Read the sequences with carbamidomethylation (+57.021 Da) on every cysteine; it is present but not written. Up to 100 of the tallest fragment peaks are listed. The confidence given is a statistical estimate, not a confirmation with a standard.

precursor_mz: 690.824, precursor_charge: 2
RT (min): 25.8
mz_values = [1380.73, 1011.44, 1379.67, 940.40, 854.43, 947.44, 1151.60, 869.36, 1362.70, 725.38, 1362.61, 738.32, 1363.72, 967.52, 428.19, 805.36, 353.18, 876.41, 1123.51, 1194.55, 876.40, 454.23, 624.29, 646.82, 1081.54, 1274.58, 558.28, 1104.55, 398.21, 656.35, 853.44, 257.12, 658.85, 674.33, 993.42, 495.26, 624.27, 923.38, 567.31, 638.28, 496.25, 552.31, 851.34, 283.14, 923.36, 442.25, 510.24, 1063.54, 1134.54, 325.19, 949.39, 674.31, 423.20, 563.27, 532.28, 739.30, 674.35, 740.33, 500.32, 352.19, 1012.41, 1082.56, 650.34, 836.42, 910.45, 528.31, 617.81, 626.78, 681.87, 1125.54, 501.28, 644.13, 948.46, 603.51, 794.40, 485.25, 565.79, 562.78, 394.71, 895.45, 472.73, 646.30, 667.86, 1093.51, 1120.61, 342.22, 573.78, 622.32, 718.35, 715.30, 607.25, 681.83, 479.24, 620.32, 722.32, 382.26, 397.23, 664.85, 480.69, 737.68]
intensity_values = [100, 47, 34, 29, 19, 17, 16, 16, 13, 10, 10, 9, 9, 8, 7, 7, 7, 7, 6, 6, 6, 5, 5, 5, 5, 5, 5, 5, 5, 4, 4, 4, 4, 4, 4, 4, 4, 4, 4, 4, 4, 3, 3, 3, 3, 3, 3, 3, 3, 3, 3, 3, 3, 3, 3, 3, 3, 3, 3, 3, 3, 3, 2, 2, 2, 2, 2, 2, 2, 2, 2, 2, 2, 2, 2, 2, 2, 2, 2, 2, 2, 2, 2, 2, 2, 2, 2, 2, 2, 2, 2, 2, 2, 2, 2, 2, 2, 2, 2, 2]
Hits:
- ANALAAMNNSM(ox)TR: near certain, 99%
PTMs: oxidation on M11 | Elemental formula: C53H93N19O20S2 | Intensity explained: 24% | Backbone bonds with an ion: 7 of 12 | Precursor neutral mass: 1379.633 Da
Ion assignments:
y3: 423.20
y4: 510.24
y5: 624.27
y6: 738.32
y7: 869.36
y8: 940.40
y9: 1011.44
y5-17: 607.25
y7-18: 851.34
y8-64: 876.40
y8-17: 923.38
y9-18: 993.42
y12-18(2+): 646.30
b4-17: 353.18
b6-17: 495.26
b8-17: 740.33

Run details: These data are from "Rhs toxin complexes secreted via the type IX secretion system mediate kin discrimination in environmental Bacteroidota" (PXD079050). Species: Chryseobacterium nematophagum. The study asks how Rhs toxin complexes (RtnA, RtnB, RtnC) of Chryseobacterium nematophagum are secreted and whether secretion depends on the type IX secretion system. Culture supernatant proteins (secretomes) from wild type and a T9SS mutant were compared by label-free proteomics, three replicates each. Conditions of this sample: material: culture supernatant (secreted proteins); genotype: wild type; time: overnight culture; extract: TCA precipitation. Digestion: trypsin. The mass spectrometer was timsTOF HT.